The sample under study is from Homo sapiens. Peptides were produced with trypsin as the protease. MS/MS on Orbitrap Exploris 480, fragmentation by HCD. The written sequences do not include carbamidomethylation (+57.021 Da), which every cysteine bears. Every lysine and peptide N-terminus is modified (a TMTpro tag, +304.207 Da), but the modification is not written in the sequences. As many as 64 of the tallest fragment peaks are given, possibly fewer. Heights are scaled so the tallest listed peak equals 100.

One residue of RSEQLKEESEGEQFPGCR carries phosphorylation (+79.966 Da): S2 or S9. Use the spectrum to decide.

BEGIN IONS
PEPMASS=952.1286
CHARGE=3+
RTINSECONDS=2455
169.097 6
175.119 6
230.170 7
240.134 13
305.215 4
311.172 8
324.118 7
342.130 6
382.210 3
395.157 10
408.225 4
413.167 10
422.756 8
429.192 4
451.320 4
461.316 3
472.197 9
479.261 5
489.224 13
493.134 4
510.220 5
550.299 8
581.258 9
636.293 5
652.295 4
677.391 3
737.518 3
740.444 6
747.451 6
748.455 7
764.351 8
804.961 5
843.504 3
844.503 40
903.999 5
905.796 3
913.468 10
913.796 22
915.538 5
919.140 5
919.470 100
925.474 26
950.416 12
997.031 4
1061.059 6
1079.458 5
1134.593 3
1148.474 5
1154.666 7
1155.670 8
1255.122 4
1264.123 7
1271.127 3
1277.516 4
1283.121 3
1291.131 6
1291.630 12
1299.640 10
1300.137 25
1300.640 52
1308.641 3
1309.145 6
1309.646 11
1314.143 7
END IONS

Site: S9. Peptide: RSEQLKEES(+79.97)EGEQFPGCR. The modification must be on S9, not on S2, to fit b3+ at 677.391, b7++ at 740.444 and b8++ at 804.961.

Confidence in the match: confident
Ion assignments: {"p-H3PO4+++": 919.47, "y4+": 489.22, "y8+": 950.42, "y4-NH3+": 472.20, "y6+": 764.35, "y1+": 175.12, "b13-H3PO4++": 1061.06, "b7++": 740.44, "b8++": 804.96, "y9+": 1079.46, "b10-H3PO4++": 904.00, "y5+": 636.29, "y10-H3PO4+": 1148.47, "y11-H3PO4+": 1277.52, "b12-H3PO4++": 997.03, "cleaved tag": 305.22, "b3+": 677.39, "b14-H3PO4++": 1134.59, "b1+": 461.32}